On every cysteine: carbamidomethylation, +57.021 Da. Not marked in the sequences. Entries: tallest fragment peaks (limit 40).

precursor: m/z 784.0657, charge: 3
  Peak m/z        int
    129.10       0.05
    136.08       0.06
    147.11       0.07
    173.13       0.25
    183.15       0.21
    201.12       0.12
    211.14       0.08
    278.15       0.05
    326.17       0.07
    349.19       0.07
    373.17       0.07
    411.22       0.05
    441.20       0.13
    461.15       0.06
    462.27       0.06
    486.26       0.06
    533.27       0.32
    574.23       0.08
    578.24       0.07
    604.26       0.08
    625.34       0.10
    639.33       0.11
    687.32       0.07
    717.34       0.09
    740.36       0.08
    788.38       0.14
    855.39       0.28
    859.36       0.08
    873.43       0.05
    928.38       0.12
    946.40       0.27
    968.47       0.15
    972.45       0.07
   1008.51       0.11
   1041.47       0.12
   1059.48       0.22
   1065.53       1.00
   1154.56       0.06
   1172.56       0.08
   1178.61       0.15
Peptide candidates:
#1 SLGDISDEELLLPIDDYLAMK 99%
Chemical formula: C104H168N22O37S
Intensity explained: 85%
Order not shown by the fragments: S1-L2, G3-D4, S6-E9
Assignments: y1-H2O 129.10, imm Y 136.08, y1 147.11, a2 173.13, int. LP-CO 183.15, b2 201.12, int. LP 211.14, y2 278.15, int. PID 326.17, y3 349.19, b4 373.17, int. PIDD 441.20, int. SDEE 461.15, y4 462.27, b5 486.26, y9++ 533.27, int. PIDDY 604.26, y5 625.34, int. PIDDYL 717.34, y6 740.36, y7 855.39, b9-H2O 928.38, b9 946.40, y8 968.47, b10-H2O 1041.47, b10 1059.48, y9 1065.53, b11-H2O 1154.56, b11 1172.56, y10 1178.61

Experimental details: Derived from Homo sapiens. The sample: material: right atrium biopsy; clinical group: mitral valve regurgitation; fraction: 3. The protein sample was treated with trypsin for digestion. Spectra were recorded on Q Exactive using HCD fragmentation.